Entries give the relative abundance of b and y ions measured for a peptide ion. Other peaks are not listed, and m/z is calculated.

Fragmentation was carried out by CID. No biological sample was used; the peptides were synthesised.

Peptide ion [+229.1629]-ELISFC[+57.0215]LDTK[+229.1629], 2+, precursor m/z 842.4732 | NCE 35
359.213	247	b1
376.276	834	y1
433.236	41	y5(2+)
472.297	402	b2
477.323	721	y2
550.286	10	y7(2+)
585.381	258	b3
592.350	103	y3
606.828	31	y8(2+)
663.370	21	y9(2+)
672.413	206	b4
705.434	113	y4
819.481	340	b5
865.465	227	y5
979.512	124	b6
1012.534	134	y6
1092.596	93	b7
1099.566	453	y7
1207.623	999	b8
1212.650	206	y8
1308.671	340	b9
1325.734	175	y9

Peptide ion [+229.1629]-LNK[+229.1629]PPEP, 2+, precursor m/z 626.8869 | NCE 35
342.166	10	y3
343.254	40	b1
439.219	110	y4
456.308	30	b4(2+)
457.297	30	b2
569.355	999	b6(2+)
796.477	30	y5
814.555	100	b3
910.520	50	y6
911.608	20	b4

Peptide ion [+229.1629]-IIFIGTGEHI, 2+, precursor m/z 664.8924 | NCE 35
269.161	120	y2
343.254	60	b1
455.225	30	y4
456.338	70	b2
556.273	30	y5
599.345	999	b9(2+)
603.407	100	b3
613.294	70	y6
716.491	140	b4
726.378	20	y7
773.512	60	b5
873.446	40	y8
874.560	90	b6
931.581	60	b7
986.531	50	y9
1060.624	539	b8

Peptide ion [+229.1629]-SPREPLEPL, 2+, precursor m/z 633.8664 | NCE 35
229.155	120	y2
317.202	40	b1
350.203	30	b4(2+)
398.729	10	b5(2+)
455.271	120	b6(2+)
519.793	999	b7(2+)
568.334	160	y5
570.356	30	b3
699.399	60	b4
909.536	40	b6
950.531	90	y8
1038.578	220	b7

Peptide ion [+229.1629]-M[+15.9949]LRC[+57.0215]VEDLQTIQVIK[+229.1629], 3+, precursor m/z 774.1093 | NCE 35
358.747	67	y4(2+)
376.276	500	y1
377.206	100	b1
489.360	799	y2
490.290	166	b2
517.770	67	b6(2+)
529.842	33	y7(2+)
575.283	766	b7(2+)
588.428	633	y3
631.825	100	b8(2+)
695.855	466	b9(2+)
708.419	33	y10(2+)
716.487	833	y4
746.378	966	b10(2+)
757.953	100	y11(2+)
802.921	466	b11(2+)
829.571	233	y5
866.950	999	b12(2+)
905.490	33	b5
916.019	33	y13(2+)
916.484	866	b13(2+)
930.619	200	y6
973.026	366	b14(2+)
1058.677	33	y7
1149.559	33	b7
1171.761	266	y8
1262.643	67	b8
1390.702	100	b9

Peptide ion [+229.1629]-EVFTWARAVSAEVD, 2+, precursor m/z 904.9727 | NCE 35
359.213	70	b1
458.281	60	b2
459.238	10	y9(2+)
560.311	60	b7(2+)
595.830	30	b8(2+)
605.350	50	b3
645.364	80	b9(2+)
688.880	70	b10(2+)
706.397	60	b4
724.398	130	b11(2+)
788.920	999	b12(2+)
838.454	460	b13(2+)
846.432	50	y8
892.477	20	b5
917.469	30	y9
963.514	30	b6
1103.548	60	y10
1119.615	20	b7
1190.652	10	b8
1204.596	60	y11
1289.720	40	b9
1351.664	80	y12
1447.790	20	b11
1450.733	60	y13
1576.832	20	b12

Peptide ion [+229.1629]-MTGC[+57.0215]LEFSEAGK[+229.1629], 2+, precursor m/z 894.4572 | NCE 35
361.211	310	b1
376.276	210	y1
433.297	440	y2
434.242	90	y6(2+)
462.258	210	b2
504.334	829	y3
519.280	130	b3
633.377	270	y4
635.321	10	y9(2+)
679.310	509	b4
720.409	659	y5
792.395	500	b5
867.477	999	y6
921.437	949	b6
996.520	599	y7
1068.506	539	b7
1109.604	460	y8
1155.538	260	b8
1269.635	170	y9
1284.580	659	b9
1326.656	519	y10
1355.617	390	b10
1412.639	170	b11
1427.704	809	y11

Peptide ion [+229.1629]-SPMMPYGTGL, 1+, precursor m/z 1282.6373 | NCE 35
545.295	360	b3
607.309	360	y6
676.336	999	b4
738.349	120	y7
773.389	60	b5
936.452	320	b6
966.442	539	y9
993.474	220	b7
1094.521	440	b8
1151.543	230	b9

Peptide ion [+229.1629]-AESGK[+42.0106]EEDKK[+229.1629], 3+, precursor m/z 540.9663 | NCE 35
188.642	10	y1(2+)
252.689	240	y2(2+)
301.207	60	b1
310.202	170	y3(2+)
372.708	50	b5(2+)
374.724	40	y4(2+)
376.276	999	y1
430.250	270	b2
437.229	50	b6(2+)
439.245	100	y5(2+)
501.751	110	b7(2+)
504.371	360	y2
517.282	120	b3
524.298	120	y6(2+)
552.809	50	y7(2+)
559.264	70	b8(2+)
574.303	110	b4
596.325	200	y8(2+)
619.398	330	y3
623.312	110	b9(2+)
660.846	50	y9(2+)
744.409	310	b5
748.440	160	y4
873.452	210	b6
877.483	90	y5
1002.494	120	b7
1117.521	170	b8

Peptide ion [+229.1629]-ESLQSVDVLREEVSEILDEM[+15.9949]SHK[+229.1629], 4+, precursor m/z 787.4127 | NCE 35
257.171	62	y2(2+)
374.205	62	y4(2+)
376.276	500	y1
438.726	125	y5(2+)
496.239	62	y6(2+)
513.335	312	y2
552.781	62	y7(2+)
600.367	312	y3
673.845	125	y9(2+)
678.888	125	b10(2+)
687.387	125	b4
720.379	437	y16(3+)
743.409	187	b11(2+)
747.402	125	y4
758.721	125	y17(3+)
766.895	874	y11(2+)
774.419	125	b5
807.930	312	b12(2+)
857.465	312	b13(2+)
876.445	62	y5
900.981	125	b14(2+)
901.135	125	y21(3+)
924.458	187	b22(3+)
930.146	125	y22(3+)
965.502	999	b15(2+)
973.988	62	y14(2+)
988.515	375	b7
991.472	125	y6
1022.044	624	b16(2+)
1078.586	312	b17(2+)
1080.064	62	y16(2+)
1136.099	874	b18(2+)
1137.578	250	y17(2+)
1200.667	312	b9
1317.655	62	b21(2+)

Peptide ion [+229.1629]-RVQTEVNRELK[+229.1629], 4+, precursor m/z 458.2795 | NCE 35
193.639	20	b1(2+)
307.203	20	b3(2+)
357.727	10	b4(2+)
376.276	260	y1
386.271	30	b1
387.755	20	y4(2+)
404.905	210	b8(3+)
422.248	180	b5(2+)
444.777	90	y5(2+)
447.919	250	b9(3+)
449.259	130	y9(3+)
471.782	70	b6(2+)
485.340	100	b2
489.360	170	y2
494.311	300	y6(2+)
528.804	160	b7(2+)
558.832	999	y7(2+)
609.356	210	y8(2+)
618.402	100	y3
673.385	20	y9(2+)
722.920	20	y10(2+)